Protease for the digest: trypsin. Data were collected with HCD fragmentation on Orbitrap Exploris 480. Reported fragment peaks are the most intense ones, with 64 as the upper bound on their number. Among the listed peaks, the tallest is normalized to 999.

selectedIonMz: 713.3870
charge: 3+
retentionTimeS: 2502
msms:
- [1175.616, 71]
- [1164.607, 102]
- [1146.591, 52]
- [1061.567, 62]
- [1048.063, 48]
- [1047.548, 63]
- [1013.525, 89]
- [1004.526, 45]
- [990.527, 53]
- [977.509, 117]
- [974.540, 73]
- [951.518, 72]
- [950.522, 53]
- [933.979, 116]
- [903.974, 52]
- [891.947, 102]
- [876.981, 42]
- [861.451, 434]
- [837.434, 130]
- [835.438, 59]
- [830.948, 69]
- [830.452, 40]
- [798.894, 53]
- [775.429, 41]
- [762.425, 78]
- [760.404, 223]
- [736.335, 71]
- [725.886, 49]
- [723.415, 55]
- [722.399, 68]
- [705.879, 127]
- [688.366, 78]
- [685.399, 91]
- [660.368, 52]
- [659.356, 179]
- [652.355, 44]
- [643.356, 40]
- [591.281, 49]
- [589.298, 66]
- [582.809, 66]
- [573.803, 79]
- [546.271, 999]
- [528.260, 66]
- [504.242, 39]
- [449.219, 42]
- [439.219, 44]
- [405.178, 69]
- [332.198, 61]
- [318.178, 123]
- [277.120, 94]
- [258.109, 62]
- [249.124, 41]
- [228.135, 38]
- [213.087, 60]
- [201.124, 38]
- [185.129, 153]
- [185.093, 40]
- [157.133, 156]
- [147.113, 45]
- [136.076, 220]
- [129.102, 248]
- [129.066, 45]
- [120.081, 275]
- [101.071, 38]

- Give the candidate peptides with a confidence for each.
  {"LAFEQVFKNSLTTLPMGGGK": "firm"}

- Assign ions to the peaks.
  101.07: imm. Q | 120.08: imm. F | 129.10: y1-H2O | 147.11: y1 | 157.13: a2 | 185.13: b2 | 201.12: int. SL | 228.14: int. QV | 249.12: int. FE-CO | 258.11: int. EQ | 277.12: int. FE | 318.18: y4 | 332.20: b3 | 405.18: int. FEQ | 449.22: y5 | 504.24: int. FEQV | 546.27: y6 | 573.80: b10-H2O²⁺ | 582.81: b10²⁺ | 589.30: b5 | 643.36: y13-H2O²⁺ | 652.36: y13²⁺ | 659.36: y7 | 688.37: b6 | 725.89: y14²⁺ | 760.40: y8 | 775.43: y15²⁺ | 830.45: y16-H2O²⁺ | 830.95: y16-NH3²⁺ | 835.44: b7 | 861.45: y9 | 903.97: y17²⁺ | 974.54: y10 | 977.51: y18²⁺ | 1004.53: y19-NH3²⁺ | 1061.57: y11 | 1146.59: b10-H2O | 1164.61: b10 | 1175.62: y12

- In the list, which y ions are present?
  y1, y4, y5, y6, y7, y8, y9, y10, y11, y12, y13, y14, y15, y17 and y18.

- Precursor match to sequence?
  Error +7.0 ppm vs. calculated m/z 713.3820.

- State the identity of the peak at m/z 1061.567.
  Peak m/z 1061.567 -> y11: the last 11 residues (SLTTLPMGGGK), charge 1+.

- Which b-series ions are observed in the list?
  b2, b3, b5, b6, b7 and b10.